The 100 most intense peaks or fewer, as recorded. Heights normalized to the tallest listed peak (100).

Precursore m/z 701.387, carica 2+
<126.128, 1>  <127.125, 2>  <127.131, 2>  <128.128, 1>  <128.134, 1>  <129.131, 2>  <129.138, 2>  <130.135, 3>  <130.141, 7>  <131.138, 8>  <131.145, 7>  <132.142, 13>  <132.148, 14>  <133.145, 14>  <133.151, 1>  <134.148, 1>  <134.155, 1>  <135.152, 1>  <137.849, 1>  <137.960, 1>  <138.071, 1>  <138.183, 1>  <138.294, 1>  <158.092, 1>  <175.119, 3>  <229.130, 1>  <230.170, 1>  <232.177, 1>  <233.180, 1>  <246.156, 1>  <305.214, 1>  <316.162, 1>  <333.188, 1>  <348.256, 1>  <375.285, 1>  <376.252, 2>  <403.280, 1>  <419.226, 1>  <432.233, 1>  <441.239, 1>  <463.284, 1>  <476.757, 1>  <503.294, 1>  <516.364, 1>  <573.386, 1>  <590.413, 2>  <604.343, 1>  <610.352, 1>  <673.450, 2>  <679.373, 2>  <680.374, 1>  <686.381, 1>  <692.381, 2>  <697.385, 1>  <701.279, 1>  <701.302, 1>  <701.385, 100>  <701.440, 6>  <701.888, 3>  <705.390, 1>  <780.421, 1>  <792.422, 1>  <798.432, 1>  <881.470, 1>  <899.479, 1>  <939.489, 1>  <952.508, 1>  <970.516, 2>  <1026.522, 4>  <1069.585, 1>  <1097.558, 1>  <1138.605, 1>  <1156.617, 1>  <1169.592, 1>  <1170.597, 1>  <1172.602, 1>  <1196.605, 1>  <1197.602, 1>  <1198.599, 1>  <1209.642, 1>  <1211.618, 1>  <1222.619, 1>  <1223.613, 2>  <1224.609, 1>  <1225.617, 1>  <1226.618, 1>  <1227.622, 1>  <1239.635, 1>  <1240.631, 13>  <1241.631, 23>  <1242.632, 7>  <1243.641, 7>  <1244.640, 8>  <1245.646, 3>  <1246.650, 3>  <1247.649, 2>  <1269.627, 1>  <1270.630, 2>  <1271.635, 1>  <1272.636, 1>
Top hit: [+304.2071]-ASFSTTAVSAR (0.99)
PTMs: a TMTpro tag on the N-terminus
Elemental formula: C54[13C]7H101N15[15N]2O20
Intensity explained: 67%
Cleavages seen: 10 of 10
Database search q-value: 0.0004
Protein match: Syntaxin-binding protein 1 (Stxbp1, O08599)
Species: Mus musculus
Precursor neutral mass: 1400.759 Da
Matched peaks: 126.13 reporter, 127.13 reporter, 127.13 reporter, 128.13 reporter, 128.13 reporter, 129.13 reporter, 129.14 reporter, 130.14 reporter, 130.14 reporter, 131.14 reporter, 131.15 reporter, 132.14 reporter, 132.15 reporter, 133.15 reporter, 133.15 reporter, 134.15 reporter, 134.16 reporter, 135.15 reporter, 158.09 y1-17, 175.12 y1, 229.13 y2-17, 246.16 y2, 305.21 tag ion, 316.16 y3-17, 333.19 y3, 348.26 a1, 376.25 b1, 463.28 b2, 503.29 y5, 604.34 y6, 610.35 b3, 679.37 b4-18, 680.37 b4-18+i, 692.38 precursor-18^2, 697.39 b4, 701.39 precursor^2, 701.89 precursor^2+i, 705.39 y7, 780.42 b5-18, 792.42 y8, 798.43 b5, 881.47 b6-18, 899.48 b6, 939.49 y9, 952.51 b7-18, 970.52 b7, 1026.52 y10, 1069.59 b8, 1138.61 b9-18, 1156.62 b9, 1209.64 b10-18

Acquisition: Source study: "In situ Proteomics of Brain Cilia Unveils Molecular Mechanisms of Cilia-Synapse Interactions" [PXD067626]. The origin of the sample is Mus musculus. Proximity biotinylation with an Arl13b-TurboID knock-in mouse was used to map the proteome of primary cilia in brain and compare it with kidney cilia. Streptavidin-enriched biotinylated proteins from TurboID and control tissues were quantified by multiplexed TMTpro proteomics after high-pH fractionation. Sample details: extract: streptavidin-enriched biotinylated proteins; fraction: fraction 9. Proteins were cut into peptides with trypsin. Fragmentation type: HCD.